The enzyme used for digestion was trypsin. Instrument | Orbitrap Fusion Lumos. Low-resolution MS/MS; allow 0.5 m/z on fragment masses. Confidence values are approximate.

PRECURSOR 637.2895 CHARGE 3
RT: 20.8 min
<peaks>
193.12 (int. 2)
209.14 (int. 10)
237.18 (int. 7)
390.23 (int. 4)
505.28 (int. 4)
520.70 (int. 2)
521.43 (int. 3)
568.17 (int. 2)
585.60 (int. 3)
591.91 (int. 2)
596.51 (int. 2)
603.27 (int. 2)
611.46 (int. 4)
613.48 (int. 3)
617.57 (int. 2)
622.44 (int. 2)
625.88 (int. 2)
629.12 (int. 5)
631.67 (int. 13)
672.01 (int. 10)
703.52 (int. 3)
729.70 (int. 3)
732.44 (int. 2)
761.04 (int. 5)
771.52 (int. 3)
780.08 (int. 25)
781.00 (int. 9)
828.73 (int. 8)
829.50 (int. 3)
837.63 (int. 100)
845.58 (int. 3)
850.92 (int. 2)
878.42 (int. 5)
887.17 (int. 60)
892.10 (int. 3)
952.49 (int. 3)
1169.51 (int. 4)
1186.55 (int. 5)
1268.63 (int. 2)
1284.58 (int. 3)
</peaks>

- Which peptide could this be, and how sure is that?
  * HVDTDRPHGQFDDNTR (prob. 0.99)

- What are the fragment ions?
  209.14: a2
237.18: b2
390.23: y3
505.28: y4
568.17: b5
603.27: y5-NH3
631.67: prec-H2O(3+)
672.01: y11(2+)
703.52: b12(2+)
761.04: b13(2+)
780.08: y13(2+)
837.63: y14(2+)
887.17: y15(2+)
952.49: y8
1169.51: y10-NH3
1186.55: y10